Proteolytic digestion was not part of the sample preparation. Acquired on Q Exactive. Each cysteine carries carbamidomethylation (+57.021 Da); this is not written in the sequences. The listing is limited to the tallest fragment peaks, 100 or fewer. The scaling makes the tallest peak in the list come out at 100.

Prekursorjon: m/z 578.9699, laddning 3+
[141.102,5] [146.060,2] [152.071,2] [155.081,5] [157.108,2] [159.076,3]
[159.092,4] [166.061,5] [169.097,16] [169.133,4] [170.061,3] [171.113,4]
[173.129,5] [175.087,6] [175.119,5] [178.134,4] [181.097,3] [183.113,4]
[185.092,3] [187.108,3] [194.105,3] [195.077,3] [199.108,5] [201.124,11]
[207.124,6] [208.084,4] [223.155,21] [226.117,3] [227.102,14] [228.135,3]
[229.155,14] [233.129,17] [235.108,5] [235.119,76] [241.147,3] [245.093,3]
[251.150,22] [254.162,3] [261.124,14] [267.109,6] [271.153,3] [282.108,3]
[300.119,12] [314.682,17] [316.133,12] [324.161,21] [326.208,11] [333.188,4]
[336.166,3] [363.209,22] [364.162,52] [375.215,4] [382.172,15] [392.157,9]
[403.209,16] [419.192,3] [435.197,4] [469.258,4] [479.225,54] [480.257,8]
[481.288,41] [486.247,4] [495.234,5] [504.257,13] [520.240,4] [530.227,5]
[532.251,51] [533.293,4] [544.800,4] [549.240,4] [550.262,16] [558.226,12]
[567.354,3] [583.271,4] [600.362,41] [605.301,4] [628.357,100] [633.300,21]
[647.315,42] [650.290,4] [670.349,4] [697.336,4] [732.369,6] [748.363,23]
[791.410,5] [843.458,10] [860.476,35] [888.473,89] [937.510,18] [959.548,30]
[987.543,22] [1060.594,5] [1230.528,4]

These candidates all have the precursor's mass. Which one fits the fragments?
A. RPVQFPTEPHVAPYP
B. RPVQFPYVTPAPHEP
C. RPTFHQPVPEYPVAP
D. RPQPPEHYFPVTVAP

B fits best. Matched b and y ions by option: 6 for A, 15 for B, 2 for C and 2 for D.

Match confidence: 0.99
Ions assigned:
m/z 141.102: internal PA-CO
m/z 169.097: internal PA
m/z 171.113: internal TP-CO
m/z 173.129: internal VT-CO
m/z 181.097: internal TP-H2O
m/z 183.113: internal VT-H2O
m/z 199.108: internal TP
m/z 201.124: internal VT
m/z 207.124: internal PH-CO
m/z 227.102: y2-H2O
m/z 228.135: internal VQ
m/z 233.129: internal PY-CO
m/z 235.119: internal PH
m/z 241.147: b4²⁺
m/z 254.162: b2
m/z 261.124: internal PY
m/z 267.109: internal HE
m/z 314.682: b5²⁺
m/z 324.161: y6²⁺
m/z 363.209: b6²⁺
m/z 364.162: y3-H2O
m/z 382.172: y3
m/z 403.209: internal PAPH
m/z 435.197: internal APHE
m/z 479.225: y4
m/z 481.288: b4
m/z 532.251: y5-H2O
m/z 544.800: b9²⁺
m/z 550.262: y5
m/z 600.362: a5
m/z 628.357: b5
m/z 647.315: y6
m/z 732.369: y13-H2O²⁺
m/z 748.363: y7
m/z 860.476: a7
m/z 888.473: b7
m/z 959.548: a8
m/z 987.543: b8